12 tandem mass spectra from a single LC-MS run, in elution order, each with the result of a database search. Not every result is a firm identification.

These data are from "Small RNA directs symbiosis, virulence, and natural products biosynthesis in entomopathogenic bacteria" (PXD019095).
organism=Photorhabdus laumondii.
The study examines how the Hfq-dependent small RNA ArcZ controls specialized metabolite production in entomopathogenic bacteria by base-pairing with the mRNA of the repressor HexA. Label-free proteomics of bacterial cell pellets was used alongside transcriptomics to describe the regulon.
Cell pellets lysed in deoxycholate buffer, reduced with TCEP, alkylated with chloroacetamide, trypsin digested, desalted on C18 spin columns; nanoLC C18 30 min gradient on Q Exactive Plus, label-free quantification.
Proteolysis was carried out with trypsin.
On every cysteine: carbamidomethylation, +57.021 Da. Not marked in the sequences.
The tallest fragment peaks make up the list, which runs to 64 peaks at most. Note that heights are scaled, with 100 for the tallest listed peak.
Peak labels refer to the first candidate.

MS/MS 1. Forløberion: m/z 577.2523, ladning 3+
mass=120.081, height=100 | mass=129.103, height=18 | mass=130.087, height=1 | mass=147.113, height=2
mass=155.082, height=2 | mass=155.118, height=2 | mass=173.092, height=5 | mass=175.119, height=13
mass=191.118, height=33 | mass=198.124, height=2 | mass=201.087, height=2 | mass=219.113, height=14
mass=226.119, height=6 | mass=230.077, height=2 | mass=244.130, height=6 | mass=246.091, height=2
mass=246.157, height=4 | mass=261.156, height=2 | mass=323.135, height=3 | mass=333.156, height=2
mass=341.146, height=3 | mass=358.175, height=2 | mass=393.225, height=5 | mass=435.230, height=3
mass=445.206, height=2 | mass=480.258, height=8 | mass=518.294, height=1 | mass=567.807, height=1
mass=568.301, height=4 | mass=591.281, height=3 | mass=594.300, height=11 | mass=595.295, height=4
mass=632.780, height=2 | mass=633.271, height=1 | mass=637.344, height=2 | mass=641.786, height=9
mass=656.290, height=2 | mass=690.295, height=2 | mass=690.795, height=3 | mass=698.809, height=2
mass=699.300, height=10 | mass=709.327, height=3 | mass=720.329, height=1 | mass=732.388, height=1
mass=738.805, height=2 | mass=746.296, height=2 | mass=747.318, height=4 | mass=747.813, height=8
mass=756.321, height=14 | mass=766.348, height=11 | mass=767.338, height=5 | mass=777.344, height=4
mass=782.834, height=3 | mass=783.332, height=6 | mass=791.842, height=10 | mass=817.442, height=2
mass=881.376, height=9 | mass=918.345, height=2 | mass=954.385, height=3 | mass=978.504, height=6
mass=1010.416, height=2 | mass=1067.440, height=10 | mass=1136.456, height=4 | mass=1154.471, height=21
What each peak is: 175.119: y1; 246.157: y2; 393.225: y3; 480.258: y4; 594.300: y5; 709.327: y6; 766.348: y7; 881.376: y8; 1010.416: y9; 1067.440: y10; 1154.471: y11; 641.786: y12++; 699.300: y13++; 756.321: y14++; 791.842: y15++; 219.113: b2; 333.156: b3; 720.329: b7; 1136.456: b11; 632.780: y12-H2O++; 633.271: y12-NH3++; 690.295: y13-H2O++; 747.318: y14-H2O++; 747.813: y14-NH3++; 782.834: y15-H2O++; 783.332: y15-NH3++; 191.118: a2; 230.077: internal NN(deam); 244.130: internal N(deam)K; 358.175: internal NN(deam)K; 445.206: internal NN(deam)KS; 120.081: F immonium; 595.295: y5 M+1; 690.795: y13-H2O++ M+1; 767.338: y7 M+1
Rank 1: FANN(deam)KSGEDGDNSFAR
P(correct): 0.85
Next best: FAN(deam)NKSGEDGDNSFAR (0.15)
Localization is not certain.

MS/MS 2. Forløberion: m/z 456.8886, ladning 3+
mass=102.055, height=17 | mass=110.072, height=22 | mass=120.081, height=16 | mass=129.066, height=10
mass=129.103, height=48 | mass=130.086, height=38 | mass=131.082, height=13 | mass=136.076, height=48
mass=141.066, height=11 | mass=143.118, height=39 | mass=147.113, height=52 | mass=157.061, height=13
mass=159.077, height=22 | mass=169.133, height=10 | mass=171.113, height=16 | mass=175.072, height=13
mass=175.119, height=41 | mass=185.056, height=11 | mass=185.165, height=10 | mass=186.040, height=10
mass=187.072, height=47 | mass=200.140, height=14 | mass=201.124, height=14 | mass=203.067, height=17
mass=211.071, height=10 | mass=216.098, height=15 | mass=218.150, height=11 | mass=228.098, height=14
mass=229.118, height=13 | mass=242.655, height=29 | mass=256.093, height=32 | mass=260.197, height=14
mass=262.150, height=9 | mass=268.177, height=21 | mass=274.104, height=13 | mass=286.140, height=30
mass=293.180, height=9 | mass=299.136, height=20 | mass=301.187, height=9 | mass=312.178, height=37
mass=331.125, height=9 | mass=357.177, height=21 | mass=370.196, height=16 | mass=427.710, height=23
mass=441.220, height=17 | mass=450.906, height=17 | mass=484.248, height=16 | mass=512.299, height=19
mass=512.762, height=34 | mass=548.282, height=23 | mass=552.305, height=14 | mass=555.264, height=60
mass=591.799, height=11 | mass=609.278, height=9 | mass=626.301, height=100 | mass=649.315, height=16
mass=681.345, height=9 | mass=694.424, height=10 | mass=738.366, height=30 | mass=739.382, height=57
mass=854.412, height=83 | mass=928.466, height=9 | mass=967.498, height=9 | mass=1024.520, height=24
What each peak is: 175.119: y1; 312.178: y2; 441.220: y3; 555.264: y4; 626.301: y5; 739.382: y6; 370.196: y6++; 854.412: y7; 427.710: y7++; 967.498: y8; 484.248: y8++; 1024.520: y9; 512.762: y9++; 548.282: y10++; 591.799: y11++; 649.315: y12++; 187.072: b2; 274.104: b3; 609.278: y5-NH3; 256.093: b3-H2O; 159.077: a2; 129.066: internal AG; 143.118: internal GL-CO; 171.113: internal GL; 175.072: internal N(deam)S-CO; 185.056: internal N(deam)S-H2O; 201.124: internal LD-CO; 203.067: internal N(deam)S; 216.098: internal SAG; 229.118: internal LD; 286.140: internal GLD; 331.125: internal N(deam)SAG; 357.177: internal AGLD; 102.055: E immonium; 110.072: H immonium
Rank 1: AN(deam)SAGLDLANEHR
P(correct): 0.40

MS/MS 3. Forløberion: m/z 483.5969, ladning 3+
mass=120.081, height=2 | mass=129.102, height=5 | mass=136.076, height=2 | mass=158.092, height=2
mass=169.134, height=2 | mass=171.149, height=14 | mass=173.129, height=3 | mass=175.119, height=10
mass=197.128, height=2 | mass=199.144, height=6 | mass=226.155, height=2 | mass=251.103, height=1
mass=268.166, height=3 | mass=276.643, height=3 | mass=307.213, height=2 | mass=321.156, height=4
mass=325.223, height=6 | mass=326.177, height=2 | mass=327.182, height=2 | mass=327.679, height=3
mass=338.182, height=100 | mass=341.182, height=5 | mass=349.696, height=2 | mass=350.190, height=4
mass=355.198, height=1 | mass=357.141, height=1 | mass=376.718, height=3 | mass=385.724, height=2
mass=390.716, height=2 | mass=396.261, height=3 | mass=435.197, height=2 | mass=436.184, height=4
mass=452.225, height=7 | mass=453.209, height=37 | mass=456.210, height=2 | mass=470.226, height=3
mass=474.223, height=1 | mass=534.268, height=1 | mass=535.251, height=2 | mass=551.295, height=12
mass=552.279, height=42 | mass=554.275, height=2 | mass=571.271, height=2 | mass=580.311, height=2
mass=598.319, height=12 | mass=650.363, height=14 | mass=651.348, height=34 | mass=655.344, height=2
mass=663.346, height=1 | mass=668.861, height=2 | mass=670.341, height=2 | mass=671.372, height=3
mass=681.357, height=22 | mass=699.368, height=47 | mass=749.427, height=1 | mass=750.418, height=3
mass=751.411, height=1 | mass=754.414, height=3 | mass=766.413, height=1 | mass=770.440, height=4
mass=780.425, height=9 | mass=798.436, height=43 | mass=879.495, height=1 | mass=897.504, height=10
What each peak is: 175.119: y1; 338.182: y2; 453.209: y3; 552.279: y4; 276.643: y4++; 651.348: y5; 326.177: y5++; 750.418: y6; 226.155: b2; 325.223: b3; 396.261: b4; 598.319: b6; 699.368: b7; 350.190: b7++; 798.436: b8; 897.504: b9; 158.092: y1-NH3; 321.156: y2-NH3; 435.197: y3-H2O; 436.184: y3-NH3; 534.268: y4-H2O; 535.251: y4-NH3; 554.275: y10-NH3++; 307.213: b3-H2O; 580.311: b6-H2O; 681.357: b7-H2O; 341.182: b7-H2O++; 780.425: b8-H2O; 390.716: b8-H2O++; 879.495: b9-H2O; 671.372: a7; 770.440: a8; 169.134: internal PV-CO; 171.149: internal VV-CO; 197.128: internal PV; 199.144: internal VV; 268.166: internal PVA; 355.198: internal PVAS; 470.226: internal PVASD; 571.271: internal PVASDT; 136.076: Y immonium; 751.411: y6 M+1
Rank 1: KPVASDTVVVN(deam)YR
P(correct): 0.90

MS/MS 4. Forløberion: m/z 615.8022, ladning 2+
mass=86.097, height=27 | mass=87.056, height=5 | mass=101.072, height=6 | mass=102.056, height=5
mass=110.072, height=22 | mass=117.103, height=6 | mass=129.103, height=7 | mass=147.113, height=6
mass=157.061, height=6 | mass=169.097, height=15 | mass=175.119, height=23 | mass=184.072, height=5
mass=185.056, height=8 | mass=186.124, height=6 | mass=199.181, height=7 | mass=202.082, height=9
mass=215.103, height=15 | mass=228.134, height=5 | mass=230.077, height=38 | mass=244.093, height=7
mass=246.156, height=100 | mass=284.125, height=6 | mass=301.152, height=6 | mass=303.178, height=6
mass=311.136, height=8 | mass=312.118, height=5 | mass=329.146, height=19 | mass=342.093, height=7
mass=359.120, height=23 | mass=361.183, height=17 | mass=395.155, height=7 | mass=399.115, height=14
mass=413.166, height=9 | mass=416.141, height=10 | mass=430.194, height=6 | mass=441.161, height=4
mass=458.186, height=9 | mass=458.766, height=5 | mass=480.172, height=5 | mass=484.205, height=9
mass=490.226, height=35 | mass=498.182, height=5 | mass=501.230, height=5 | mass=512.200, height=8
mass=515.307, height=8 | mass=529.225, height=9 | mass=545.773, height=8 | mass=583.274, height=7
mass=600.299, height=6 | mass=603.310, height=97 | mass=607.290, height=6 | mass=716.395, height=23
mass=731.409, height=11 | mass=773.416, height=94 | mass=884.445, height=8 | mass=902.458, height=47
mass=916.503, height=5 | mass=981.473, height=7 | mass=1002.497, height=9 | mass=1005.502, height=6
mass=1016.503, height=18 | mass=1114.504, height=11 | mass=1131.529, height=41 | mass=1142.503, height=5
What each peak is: 175.119: y1; 246.156: y2; 361.183: y3; 490.226: y4; 603.310: y5; 716.395: y6; 773.416: y7; 902.458: y8; 1016.503: y9; 1131.529: y10; 215.103: b2; 329.146: b3; 458.186: b4; 884.445: y8-H2O; 1114.504: y10-NH3; 311.136: b3-H2O; 312.118: b3-NH3; 441.161: b4-NH3; 498.182: b5-NH3; 301.152: a3; 430.194: a4; 607.290: parent-NH3++; 202.082: internal N(deam)N-CO; 230.077: internal N(deam)N; 244.093: internal NE; 359.120: internal N(deam)NE; 416.141: internal N(deam)NEG; 86.097: L/I immonium; 87.056: N immonium; 102.056: E immonium
Rank 1: VN(deam)NEGIIEDAR
P(correct): 0.99

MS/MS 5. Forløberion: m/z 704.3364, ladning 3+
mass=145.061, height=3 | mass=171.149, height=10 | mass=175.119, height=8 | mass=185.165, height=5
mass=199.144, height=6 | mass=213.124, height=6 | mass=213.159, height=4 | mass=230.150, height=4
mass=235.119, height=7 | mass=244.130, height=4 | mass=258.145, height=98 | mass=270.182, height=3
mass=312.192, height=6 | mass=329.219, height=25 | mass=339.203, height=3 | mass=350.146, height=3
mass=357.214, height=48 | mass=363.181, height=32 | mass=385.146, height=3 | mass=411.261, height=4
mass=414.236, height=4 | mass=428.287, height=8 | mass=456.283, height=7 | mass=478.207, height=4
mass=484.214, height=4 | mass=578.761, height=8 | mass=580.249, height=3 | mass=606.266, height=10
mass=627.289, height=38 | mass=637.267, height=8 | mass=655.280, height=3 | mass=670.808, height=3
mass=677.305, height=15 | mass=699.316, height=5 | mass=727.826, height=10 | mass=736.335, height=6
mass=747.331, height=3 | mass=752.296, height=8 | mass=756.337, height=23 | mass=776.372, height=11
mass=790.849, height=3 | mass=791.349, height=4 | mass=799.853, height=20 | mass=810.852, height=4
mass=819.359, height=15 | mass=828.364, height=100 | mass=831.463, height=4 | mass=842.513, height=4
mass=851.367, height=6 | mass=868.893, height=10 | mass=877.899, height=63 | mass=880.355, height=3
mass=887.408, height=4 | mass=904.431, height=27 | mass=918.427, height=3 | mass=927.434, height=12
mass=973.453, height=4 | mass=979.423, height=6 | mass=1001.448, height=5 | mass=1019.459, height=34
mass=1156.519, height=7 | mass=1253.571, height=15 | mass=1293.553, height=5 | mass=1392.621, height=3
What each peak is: 175.119: y1; 363.181: y3; 478.207: y4; 606.266: y6; 677.305: y7; 776.372: y8; 904.431: y9; 1019.459: y10; 1156.519: y11; 578.761: y11++; 1253.571: y12; 627.289: y12++; 670.808: y13++; 699.316: y14++; 727.826: y15++; 756.337: y16++; 799.853: y17++; 828.364: y18++; 877.899: y19++; 927.434: y20++; 145.061: b2; 258.145: b3; 357.214: b4; 456.283: b5; 887.408: y9-NH3; 1001.448: y10-H2O; 747.331: y16-H2O++; 790.849: y17-H2O++; 819.359: y18-H2O++; 868.893: y19-H2O++; 918.427: y20-H2O++; 339.203: b4-H2O; 230.150: a3; 329.219: a4; 428.287: a5; 171.149: internal VV-CO; 185.165: internal LV-CO; 199.144: internal VV; 213.159: internal LV; 235.119: internal PH; 244.130: internal VGS; 270.182: internal GLV; 350.146: internal PHN(deam); 791.349: y17-H2O++ M+1
Rank 1: SGLVVGSGGGSPHN(deam)QVAGADGMR
P(correct): 0.99

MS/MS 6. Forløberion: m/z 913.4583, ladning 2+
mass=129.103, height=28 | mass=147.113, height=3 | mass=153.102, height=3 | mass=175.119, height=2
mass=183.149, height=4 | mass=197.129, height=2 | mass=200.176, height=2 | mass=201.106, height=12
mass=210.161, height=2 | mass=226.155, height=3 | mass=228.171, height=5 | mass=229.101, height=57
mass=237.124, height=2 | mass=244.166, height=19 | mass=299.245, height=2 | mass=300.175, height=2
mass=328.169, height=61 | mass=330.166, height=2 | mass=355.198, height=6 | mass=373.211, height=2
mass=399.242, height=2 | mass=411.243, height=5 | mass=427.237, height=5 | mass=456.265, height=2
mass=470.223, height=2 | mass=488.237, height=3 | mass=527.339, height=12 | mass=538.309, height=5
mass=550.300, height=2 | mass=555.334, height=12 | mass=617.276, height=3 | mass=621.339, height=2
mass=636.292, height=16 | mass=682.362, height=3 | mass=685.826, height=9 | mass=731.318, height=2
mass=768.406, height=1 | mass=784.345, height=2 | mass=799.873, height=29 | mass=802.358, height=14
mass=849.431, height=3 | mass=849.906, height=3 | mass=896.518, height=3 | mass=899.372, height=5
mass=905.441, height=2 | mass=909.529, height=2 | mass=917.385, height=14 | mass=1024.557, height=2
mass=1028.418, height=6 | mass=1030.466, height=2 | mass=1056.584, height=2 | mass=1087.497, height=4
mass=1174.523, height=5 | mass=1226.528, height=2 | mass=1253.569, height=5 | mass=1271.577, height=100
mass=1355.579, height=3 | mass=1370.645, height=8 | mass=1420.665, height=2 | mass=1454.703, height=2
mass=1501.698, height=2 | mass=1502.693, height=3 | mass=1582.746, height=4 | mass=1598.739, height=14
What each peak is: 147.113: y1; 244.166: y2; 373.211: y3; 488.237: y4; 617.276: y5; 731.318: y6; 802.358: y7; 917.385: y8; 1030.466: y9; 1087.497: y10; 1174.523: y11; 1271.577: y12; 636.292: y12++; 1370.645: y13; 685.826: y13++; 1501.698: y14; 1598.739: y15; 799.873: y15++; 228.171: b2; 456.265: b4; 555.334: b5; 909.529: b9; 1024.557: b10; 1582.746: b15; 129.103: y1-H2O; 226.155: y2-H2O; 355.198: y3-H2O; 470.223: y4-H2O; 784.345: y7-H2O; 899.372: y8-H2O; 1253.569: y12-H2O; 210.161: b2-H2O; 538.309: b5-NH3; 200.176: a2; 527.339: a5; 197.129: internal VP; 201.106: internal PM-CO; 229.101: internal PM; 328.169: internal VPM; 427.237: internal VPMV; 1502.693: y14 M+1
Rank 1: KVPMVPSGIN(deam)ANEDEPK
P(correct): 0.99

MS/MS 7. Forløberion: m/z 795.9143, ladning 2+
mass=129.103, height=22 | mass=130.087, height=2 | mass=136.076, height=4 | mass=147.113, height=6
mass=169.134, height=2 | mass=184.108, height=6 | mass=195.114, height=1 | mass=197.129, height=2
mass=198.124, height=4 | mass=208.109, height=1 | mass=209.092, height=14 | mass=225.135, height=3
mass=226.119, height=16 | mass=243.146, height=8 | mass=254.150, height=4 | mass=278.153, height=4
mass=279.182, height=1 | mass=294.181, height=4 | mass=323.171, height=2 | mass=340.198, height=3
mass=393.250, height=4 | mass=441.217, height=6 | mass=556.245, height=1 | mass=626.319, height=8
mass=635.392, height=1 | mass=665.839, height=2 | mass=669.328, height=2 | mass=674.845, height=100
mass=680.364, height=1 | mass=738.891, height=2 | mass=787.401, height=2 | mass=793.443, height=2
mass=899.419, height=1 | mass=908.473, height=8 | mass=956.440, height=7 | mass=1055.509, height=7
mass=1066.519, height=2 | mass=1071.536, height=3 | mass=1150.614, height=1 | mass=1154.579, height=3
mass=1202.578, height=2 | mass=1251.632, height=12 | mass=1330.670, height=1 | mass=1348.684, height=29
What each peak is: 147.113: y1; 278.153: y2; 441.217: y3; 556.245: y4; 669.328: y5; 899.419: y7; 956.440: y8; 1055.509: y9; 1154.579: y10; 1251.632: y11; 626.319: y11++; 1348.684: y12; 674.845: y12++; 738.891: y13++; 243.146: b2; 340.198: b3; 635.392: b6; 1150.614: b11; 129.103: y1-H2O; 130.087: y1-NH3; 1330.670: y12-H2O; 665.839: y12-H2O++; 225.135: b2-H2O; 226.119: b2-NH3; 323.171: b3-NH3; 787.401: parent-NH3++; 169.134: internal PV-CO; 195.114: internal PP; 197.129: internal PV; 294.181: internal PPV; 393.250: internal PPVV; 136.076: Y immonium
Rank 1: NKPPVVGTELDYMK
P(correct): 0.99

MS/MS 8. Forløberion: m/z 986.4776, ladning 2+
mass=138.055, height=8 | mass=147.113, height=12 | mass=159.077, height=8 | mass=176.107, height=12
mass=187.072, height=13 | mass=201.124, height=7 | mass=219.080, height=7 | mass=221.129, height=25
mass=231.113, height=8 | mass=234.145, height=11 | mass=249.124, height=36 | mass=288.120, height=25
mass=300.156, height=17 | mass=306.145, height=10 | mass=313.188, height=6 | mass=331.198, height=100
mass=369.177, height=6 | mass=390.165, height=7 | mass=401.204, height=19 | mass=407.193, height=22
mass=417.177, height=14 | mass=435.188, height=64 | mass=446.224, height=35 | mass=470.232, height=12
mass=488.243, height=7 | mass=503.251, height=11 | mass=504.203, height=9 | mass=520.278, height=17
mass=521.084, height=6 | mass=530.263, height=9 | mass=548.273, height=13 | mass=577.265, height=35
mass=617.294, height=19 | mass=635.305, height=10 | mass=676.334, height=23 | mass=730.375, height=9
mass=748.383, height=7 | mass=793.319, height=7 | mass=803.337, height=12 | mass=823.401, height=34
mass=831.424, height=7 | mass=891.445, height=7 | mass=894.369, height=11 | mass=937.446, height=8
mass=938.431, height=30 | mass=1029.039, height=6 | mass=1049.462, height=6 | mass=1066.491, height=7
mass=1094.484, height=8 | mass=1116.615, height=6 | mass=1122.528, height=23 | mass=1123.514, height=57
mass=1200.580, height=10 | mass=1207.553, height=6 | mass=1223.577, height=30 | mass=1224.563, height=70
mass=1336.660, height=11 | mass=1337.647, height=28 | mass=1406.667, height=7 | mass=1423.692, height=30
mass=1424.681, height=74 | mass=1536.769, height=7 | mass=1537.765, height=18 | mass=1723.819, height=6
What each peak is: 147.113: y1; 234.145: y2; 331.198: y3; 446.224: y4; 577.265: y5; 676.334: y6; 823.401: y7; 938.431: y8; 1066.491: y9; 1123.514: y10; 1224.563: y11; 1337.647: y12; 1424.681: y13; 1537.765: y14; 1723.819: y16; 249.124: b2; 306.145: b3; 435.188: b4; 548.273: b5; 635.305: b6; 748.383: b7; 313.188: y3-H2O; 1049.462: y9-NH3; 1406.667: y13-H2O; 231.113: b2-H2O; 417.177: b4-H2O; 530.263: b5-H2O; 617.294: b6-H2O; 730.375: b7-H2O; 831.424: b8-H2O; 221.129: a2; 407.193: a4; 520.278: a5; 159.077: internal TG; 187.072: internal GE; 201.124: internal IS; 288.120: internal TGE; 300.156: internal GEI; 401.204: internal TGEI
Rank 1: FTGEISLTGQN(deam)FVMDPSK
P(correct): 0.95

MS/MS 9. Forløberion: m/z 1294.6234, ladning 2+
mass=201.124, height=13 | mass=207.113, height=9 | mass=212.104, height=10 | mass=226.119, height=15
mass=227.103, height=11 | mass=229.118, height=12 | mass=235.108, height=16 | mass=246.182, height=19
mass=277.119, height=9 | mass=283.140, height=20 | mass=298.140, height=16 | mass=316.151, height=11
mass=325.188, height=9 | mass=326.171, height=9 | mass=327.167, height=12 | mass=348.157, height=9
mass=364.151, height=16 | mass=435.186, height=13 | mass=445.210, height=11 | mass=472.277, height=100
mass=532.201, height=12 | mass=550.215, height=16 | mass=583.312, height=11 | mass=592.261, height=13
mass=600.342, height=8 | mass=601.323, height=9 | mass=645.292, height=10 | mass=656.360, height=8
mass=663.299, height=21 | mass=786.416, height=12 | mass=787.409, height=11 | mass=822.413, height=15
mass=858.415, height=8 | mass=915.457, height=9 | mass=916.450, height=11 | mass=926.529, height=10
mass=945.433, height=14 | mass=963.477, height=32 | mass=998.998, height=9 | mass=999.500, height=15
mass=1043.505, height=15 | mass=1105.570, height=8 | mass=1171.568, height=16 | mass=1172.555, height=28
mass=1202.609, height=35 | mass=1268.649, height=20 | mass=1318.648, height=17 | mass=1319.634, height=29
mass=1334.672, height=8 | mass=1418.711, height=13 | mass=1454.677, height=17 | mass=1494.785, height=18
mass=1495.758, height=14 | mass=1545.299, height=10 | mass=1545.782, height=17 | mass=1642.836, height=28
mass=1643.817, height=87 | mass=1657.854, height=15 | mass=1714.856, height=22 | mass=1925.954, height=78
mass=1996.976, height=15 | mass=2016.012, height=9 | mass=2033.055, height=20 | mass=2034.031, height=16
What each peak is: 246.182: y2; 472.277: y4; 600.342: y5; 786.416: y6; 915.457: y7; 1043.505: y8; 1172.555: y9; 1319.634: y10; 1418.711: y11; 1643.817: y13; 822.413: y13++; 1714.856: y14; 1925.954: y16; 963.477: y16++; 1996.976: y17; 998.998: y17++; 229.118: b2; 316.151: b3; 592.261: b5; 663.299: b6; 945.433: b9; 583.312: y5-NH3; 1171.568: y20-H2O++; 298.140: b3-H2O; 445.210: b4-H2O; 645.292: b6-H2O; 201.124: a2; 207.113: internal SF-CO; 212.104: internal PN; 226.119: internal PQ; 227.103: internal PE; 235.108: internal SF; 277.119: internal FE; 283.140: internal APN; 325.188: internal PQV; 326.171: internal PEV; 348.157: internal FEA; 364.151: internal SFE; 435.186: internal SFEA; 787.409: y6 M+1; 999.500: y17++ M+1
Rank 1: DISFEAPNAPQVFQ(deam)QEWQPEVK
P(correct): 0.75

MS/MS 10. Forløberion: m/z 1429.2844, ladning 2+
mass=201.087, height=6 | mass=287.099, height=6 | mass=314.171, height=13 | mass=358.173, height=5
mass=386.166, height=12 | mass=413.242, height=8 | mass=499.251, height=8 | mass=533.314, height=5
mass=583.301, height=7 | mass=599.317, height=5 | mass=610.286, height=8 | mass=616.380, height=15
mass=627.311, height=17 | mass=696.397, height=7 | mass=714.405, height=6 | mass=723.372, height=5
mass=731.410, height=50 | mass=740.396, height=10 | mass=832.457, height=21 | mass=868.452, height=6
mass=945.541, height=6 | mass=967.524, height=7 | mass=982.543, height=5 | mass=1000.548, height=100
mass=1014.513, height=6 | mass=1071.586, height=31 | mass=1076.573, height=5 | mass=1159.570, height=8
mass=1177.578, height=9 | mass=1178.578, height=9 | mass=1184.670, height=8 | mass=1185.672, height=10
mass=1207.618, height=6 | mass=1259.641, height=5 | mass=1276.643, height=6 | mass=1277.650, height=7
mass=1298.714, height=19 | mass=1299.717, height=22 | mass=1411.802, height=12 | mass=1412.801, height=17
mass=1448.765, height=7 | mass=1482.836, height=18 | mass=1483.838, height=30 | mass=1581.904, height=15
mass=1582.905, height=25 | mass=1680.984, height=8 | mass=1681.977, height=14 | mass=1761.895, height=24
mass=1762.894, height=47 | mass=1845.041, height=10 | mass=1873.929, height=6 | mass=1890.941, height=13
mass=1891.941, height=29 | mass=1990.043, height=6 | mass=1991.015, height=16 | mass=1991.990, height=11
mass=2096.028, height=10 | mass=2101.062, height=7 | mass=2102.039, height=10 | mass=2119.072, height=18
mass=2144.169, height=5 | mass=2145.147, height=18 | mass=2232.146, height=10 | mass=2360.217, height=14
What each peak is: 533.314: y4; 731.410: y6; 832.457: y7; 1000.548: y9; 1071.586: y10; 1184.670: y11; 1298.714: y12; 1411.802: y13; 1482.836: y14; 1581.904: y15; 1680.984: y16; 201.087: b2; 314.171: b3; 413.242: b4; 714.405: b7; 1014.513: b10; 1177.578: b11; 1276.643: b12; 982.543: y9-H2O; 696.397: b7-H2O; 868.452: b9-H2O; 1159.570: b11-H2O; 1178.578: b11 M+1; 1185.672: y11 M+1; 1277.650: b12 M+1; 1299.717: y12 M+1; 1412.801: y13 M+1; 1483.838: y14 M+1; 1582.905: y15 M+1; 1681.977: y16 M+1
Rank 1: EALVSTLGDQYVVALNLAPATPTWLSK
P(correct): 0.90

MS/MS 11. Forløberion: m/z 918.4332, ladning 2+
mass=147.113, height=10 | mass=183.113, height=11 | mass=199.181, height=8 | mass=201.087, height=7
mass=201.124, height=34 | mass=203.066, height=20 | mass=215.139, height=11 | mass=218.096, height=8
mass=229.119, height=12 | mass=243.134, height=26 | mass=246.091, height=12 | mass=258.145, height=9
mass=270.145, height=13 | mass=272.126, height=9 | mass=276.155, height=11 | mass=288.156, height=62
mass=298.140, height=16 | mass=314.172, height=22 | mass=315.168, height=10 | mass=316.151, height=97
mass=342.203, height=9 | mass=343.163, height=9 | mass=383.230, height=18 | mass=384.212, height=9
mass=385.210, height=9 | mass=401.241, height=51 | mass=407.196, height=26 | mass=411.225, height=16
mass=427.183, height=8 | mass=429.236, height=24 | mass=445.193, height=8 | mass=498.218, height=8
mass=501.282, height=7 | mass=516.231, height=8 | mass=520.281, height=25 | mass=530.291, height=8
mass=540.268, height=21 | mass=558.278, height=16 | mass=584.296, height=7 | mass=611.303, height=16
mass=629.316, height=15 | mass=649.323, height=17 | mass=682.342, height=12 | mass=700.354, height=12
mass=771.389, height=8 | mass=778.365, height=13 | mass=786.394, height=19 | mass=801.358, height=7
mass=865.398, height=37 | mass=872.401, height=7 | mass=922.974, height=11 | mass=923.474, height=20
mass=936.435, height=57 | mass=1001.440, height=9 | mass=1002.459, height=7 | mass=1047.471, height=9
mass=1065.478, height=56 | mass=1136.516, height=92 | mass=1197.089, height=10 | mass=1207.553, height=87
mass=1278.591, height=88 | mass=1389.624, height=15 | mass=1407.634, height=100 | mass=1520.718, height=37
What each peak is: 147.113: y1; 276.155: y2; 407.196: y3; 520.281: y4; 649.323: y5; 778.365: y6; 865.398: y7; 936.435: y8; 1065.478: y9; 1136.516: y10; 1207.553: y11; 1278.591: y12; 1407.634: y13; 1520.718: y14; 203.066: b2; 316.151: b3; 429.236: b4; 558.278: b5; 629.316: b6; 700.354: b7; 771.389: b8; 258.145: y2-H2O; 1047.471: y9-H2O; 1389.624: y13-H2O; 298.140: b3-H2O; 411.225: b4-H2O; 540.268: b5-H2O; 611.303: b6-H2O; 682.342: b7-H2O; 288.156: a3; 401.241: a4; 530.291: a5; 201.087: internal EA; 201.124: internal N(deam)L-CO; 215.139: internal IE-CO; 229.119: internal N(deam)L; 243.134: internal IE; 272.126: internal EAA; 314.172: internal IEA; 342.203: internal N(deam)LI; 343.163: internal EAAA; 385.210: internal IEAA
Rank 1: SN(deam)LIEAAAEASEELMEK
P(correct): 0.98

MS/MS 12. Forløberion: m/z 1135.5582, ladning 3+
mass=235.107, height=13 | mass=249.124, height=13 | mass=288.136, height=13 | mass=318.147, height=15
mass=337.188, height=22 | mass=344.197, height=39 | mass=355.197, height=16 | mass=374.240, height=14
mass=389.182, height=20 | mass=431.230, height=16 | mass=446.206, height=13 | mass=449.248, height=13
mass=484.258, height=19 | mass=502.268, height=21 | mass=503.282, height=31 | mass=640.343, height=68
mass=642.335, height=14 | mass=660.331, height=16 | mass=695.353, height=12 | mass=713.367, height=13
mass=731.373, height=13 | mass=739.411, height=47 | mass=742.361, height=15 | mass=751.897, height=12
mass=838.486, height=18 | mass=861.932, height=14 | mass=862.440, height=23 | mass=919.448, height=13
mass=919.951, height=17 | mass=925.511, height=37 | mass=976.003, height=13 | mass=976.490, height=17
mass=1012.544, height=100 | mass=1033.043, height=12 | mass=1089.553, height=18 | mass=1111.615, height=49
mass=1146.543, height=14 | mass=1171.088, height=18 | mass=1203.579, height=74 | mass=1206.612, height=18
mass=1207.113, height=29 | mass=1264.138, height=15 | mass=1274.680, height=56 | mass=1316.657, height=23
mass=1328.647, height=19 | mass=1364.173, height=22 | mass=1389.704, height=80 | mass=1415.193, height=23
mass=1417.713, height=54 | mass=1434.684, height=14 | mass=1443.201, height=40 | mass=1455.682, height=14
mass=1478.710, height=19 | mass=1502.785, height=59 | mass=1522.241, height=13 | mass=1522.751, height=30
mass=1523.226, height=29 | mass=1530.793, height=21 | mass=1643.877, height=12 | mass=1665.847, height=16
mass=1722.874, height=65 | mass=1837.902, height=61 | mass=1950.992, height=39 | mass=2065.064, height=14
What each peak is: 374.240: y3; 503.282: y4; 640.343: y5; 739.411: y6; 838.486: y7; 925.511: y8; 1012.544: y9; 1111.615: y10; 1274.680: y11; 1389.704: y12; 695.353: y12++; 1502.785: y13; 751.897: y13++; 1665.847: y14; 1722.874: y15; 861.932: y15++; 1837.902: y16; 919.448: y16++; 1950.992: y17; 976.003: y17++; 1089.553: y19++; 1171.088: y20++; 1206.612: y21++; 1264.138: y22++; 1328.647: y23++; 1364.173: y24++; 1443.201: y26++; 1478.710: y27++; 1522.241: y28++; 449.248: b4; 1434.684: y26-NH3++; 344.197: b3-H2O; 431.230: b4-H2O; 502.268: b5-H2O; 660.331: b7-H2O; 731.373: b8-H2O; 235.107: internal FS; 249.124: internal TF; 862.440: y15++ M+1; 919.951: y16++ M+1; 976.490: y17++ M+1; 1207.113: y21++ M+1; 1522.751: y28++ M+1
Rank 1: LTFSAGTAEDAYNLLN(deam)GYIDYVSSVVHEQVK
P(correct): 0.99